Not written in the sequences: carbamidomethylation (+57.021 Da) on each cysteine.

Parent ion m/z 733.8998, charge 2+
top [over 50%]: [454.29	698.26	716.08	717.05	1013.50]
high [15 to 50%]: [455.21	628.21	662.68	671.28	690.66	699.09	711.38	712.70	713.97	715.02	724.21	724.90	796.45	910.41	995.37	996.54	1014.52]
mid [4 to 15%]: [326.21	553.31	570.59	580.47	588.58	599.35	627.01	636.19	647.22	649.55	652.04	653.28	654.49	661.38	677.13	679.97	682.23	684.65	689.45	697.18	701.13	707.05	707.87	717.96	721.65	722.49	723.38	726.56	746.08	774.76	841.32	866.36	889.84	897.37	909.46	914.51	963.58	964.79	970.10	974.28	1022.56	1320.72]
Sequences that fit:
* SPMELINEVPPIK, probability 99%
Calculated mass: 1465.7851 Da; Mass error: -0.0 ppm; Intensity explained: 34%; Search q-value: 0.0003; Neutral mass: 1465.785 Da
Ions assigned: 454.29: y(4), 1013.50: b(9), 724.90: parent-18(2+), 671.28: b(6), 996.54: b(9)-17, 796.45: y(7), 690.66: y(12)(2+), 1014.52: b(9) iso1, 455.21: y(4) iso1, 897.37: b(8)-17, 1022.56: y(9), 1320.72: b(12), 553.31: y(5), 909.46: y(8), 914.51: b(8), 682.23: y(6)

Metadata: Protease used: trypsin. Tandem mass spectra were obtained by CID. Fragments were measured at unit resolution, so match them within 0.5 m/z.